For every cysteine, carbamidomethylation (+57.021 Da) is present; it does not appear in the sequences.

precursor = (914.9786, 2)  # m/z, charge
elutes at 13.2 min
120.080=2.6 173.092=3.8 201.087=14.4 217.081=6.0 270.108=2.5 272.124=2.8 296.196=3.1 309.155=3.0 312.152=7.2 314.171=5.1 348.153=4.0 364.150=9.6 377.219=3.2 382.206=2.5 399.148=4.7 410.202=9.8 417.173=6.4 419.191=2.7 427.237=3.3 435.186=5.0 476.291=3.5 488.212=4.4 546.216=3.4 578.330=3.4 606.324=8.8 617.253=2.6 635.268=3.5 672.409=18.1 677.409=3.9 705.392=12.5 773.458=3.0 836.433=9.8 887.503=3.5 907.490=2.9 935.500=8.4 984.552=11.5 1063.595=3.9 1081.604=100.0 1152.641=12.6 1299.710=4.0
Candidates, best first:
#1 AEISEFAPPNTPVVMVK	very high
Modifications: none
Precursor error: -0.8 ppm
Intensity explained: 74%
Bonds covered: 11 of 16
Observed mass: 1827.943 Da
Residues whose order the peaks leave open: A1-E2, S4-E5, P12-V13, M15-K17
Ions assigned: imm(F) = 120.080 | a2 = 173.092 | b2 = 201.087 | SE internal = 217.081 | PVV internal = 296.196 | PPN internal = 309.155 | b3 = 314.171 | EFA internal = 348.153 | SEF internal = 364.150 | y3 = 377.219 | PPNT internal = 410.202 | PVVM internal = 427.237 | SEFA internal = 435.186 | y4 = 476.291 | PPNTPV internal = 606.324 | y6 = 672.409 | y7 = 773.458 | y8 = 887.503 | y9 = 984.552 | y10-H2O = 1063.595 | y10 = 1081.604 | y11 = 1152.641 | y12 = 1299.710

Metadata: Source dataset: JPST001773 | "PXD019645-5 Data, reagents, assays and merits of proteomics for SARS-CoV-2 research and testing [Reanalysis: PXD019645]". The sample was digested using trypsin. Instrument = Orbitrap Fusion Lumos.